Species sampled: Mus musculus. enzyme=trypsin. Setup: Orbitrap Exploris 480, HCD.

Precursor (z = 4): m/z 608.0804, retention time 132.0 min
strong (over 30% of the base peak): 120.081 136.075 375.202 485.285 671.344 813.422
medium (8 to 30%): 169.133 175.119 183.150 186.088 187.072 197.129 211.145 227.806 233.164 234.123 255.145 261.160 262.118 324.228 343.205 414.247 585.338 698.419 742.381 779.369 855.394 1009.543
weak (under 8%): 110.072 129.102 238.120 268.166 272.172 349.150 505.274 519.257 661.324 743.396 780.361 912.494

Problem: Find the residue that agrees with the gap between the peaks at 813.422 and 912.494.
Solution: The two peaks differ by 99.072; this matches valine (V), residue mass 99.068.

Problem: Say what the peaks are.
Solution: 120.081 (immonium F), 136.075 (immonium Y), 169.133 (int PV-28), 175.119 (y1), 183.150 (int LP-28), 186.088 (int GQ), 187.072 (int GE), 197.129 (int PV), 211.145 (int LP), 233.164 (int FL-28), 234.123 (a2), 255.145 (y2-17), 261.160 (int FL), 262.118 (b2), 268.166 (int PVA), 272.172 (y2), 324.228 (int LPI), 343.205 (y3), 349.150 (int YGQ), 375.202 (b3), 414.247 (y4), 485.285 (y5), 505.274 (y11^2), 585.338 (b5), 671.344 (y7), 698.419 (b6), 742.381 (y8), 813.422 (y9), 912.494 (y10), 1009.543 (y11)

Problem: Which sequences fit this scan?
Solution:
- NFLPILFNLYGQPVAAGEAAAPR | 99%

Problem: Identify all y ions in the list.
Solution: y1, y2, y3, y4, y5, y7, y8, y9, y10 and y11.